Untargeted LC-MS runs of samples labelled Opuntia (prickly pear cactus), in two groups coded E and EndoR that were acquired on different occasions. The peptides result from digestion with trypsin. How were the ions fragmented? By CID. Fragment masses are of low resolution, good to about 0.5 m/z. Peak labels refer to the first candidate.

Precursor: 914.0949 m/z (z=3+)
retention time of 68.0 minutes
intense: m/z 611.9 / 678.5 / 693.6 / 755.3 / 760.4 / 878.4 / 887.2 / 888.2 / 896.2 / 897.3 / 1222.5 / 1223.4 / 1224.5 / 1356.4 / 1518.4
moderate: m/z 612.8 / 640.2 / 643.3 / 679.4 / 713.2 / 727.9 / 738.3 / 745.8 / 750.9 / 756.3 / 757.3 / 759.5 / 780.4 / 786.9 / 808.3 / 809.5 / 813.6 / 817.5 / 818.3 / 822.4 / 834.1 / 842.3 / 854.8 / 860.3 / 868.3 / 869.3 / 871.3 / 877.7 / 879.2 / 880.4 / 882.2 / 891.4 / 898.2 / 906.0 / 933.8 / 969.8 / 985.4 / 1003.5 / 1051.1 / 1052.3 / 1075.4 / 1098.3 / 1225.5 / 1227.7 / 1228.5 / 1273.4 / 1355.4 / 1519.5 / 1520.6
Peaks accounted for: 611.9 y10^2+, 640.2 y5, 678.5 b11^2+, 693.6 y11^2+, 755.3 y6, 756.3 y6 M+1, 757.3 y13^2+, 786.9 y19^3+, 808.3 b13^2+, 822.4 b6 or y14^2+, 868.3 y7, 1051.1 b17^2+, 1098.3 b8, 1222.5 y10, 1223.4 y10 M+1, 1355.4 b11, 1356.4 b11 M+1, 1518.4 b12, 1519.5 b12 M+1
Peptide call: ERPEFYFEEGAYPEQIDWLGHK
Reliability: 0.99
Other contenders: none close
Mods: none | Elemental formula: C128H174N30O38 | Theoretical neutral mass: 2739.2605 Da | Precursor error: +0.9 ppm | Share of listed intensity explained: 38% | Backbone bonds with an ion: 9 of 21